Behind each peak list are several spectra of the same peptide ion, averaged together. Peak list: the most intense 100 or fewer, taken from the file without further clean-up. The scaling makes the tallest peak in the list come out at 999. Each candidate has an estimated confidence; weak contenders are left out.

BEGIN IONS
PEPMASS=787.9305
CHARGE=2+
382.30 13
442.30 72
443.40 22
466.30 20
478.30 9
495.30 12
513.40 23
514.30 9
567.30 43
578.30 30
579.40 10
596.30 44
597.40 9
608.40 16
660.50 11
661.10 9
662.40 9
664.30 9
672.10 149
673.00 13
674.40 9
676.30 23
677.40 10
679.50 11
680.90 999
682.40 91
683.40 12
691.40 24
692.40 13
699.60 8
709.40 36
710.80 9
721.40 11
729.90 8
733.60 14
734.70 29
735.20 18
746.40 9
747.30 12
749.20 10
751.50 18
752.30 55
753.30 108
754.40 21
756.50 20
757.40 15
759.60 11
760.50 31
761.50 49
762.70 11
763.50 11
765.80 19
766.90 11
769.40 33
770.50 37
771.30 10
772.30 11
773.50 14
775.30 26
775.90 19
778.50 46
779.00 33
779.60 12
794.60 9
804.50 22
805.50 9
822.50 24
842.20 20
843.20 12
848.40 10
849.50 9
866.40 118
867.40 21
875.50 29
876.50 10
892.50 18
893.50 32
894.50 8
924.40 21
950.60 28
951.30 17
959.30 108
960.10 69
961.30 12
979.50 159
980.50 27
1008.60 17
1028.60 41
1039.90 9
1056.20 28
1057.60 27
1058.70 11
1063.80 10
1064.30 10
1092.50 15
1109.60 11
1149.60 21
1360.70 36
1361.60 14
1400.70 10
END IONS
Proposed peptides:
#1 TLPNGIIIADTYQR | 99%
PTMs: none; Molecular formula: C70H115N19O22; Explained intensity: 60%; Protein: Glutathione reductase (pgr1, P78965); Protein's organism: Schizosaccharomyces pombe; Order not shown by the fragments: T1-L2, P3-N4, G5-I6, T11-R14
Ion assignments: 680.90: y12²⁺; 979.50: y8; 672.10: y12-H2O²⁺; 866.40: y7; 753.30: y6; 682.40: y5; 596.30: b6; 567.30: y4; 709.40: b7; 1360.70: y12; 779.00: parent-H2O²⁺; 893.50: b9; 578.30: b6-H2O; 875.50: b9-H2O; 980.50: y8 isotope; 691.40: b7-H2O; 822.50: b8; 804.50: b8-H2O; 754.40: y6 isotope; 867.40: y7 isotope; 1149.60: y10; 1361.60: y12 isotope; 683.40: y5 isotope; 579.40: b6-H2O isotope; 597.40: b6 isotope; 894.50: b9 isotope

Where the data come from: The sample derives from Schizosaccharomyces pombe. The spectra were recorded with CID fragmentation. Fragment m/z values are accurate only to about 0.5.